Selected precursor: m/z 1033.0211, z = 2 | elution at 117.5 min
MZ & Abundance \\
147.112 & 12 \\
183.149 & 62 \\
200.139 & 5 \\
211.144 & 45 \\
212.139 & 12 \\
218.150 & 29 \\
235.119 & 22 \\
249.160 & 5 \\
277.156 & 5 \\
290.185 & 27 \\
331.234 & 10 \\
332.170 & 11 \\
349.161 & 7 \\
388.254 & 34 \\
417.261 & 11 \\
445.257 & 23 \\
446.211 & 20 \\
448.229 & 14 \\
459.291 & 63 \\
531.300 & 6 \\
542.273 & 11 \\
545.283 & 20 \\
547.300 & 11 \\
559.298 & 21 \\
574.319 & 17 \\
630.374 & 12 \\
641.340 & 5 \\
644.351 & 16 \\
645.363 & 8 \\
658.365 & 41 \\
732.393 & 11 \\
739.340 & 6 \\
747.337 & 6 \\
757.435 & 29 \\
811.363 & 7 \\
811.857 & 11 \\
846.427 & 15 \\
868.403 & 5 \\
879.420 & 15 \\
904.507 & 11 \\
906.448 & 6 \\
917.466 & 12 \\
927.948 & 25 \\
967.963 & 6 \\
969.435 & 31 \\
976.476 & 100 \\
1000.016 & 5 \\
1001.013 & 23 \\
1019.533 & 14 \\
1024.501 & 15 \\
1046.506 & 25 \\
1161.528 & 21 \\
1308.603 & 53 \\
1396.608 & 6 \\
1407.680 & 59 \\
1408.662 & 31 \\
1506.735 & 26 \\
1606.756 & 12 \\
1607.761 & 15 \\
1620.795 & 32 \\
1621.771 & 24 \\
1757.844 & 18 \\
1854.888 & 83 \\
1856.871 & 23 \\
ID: unidentified

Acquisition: The sample was taken from Phormidium sp. OSCR. Experimental condition: material: cell pellet; treatment: 13C-bicarbonate (2% 13C); setting: stirred photobioreactor, 16:8 h light:dark. The proteins had been digested by trypsin. Fragment spectra were generated by HCD and measured on Q Exactive.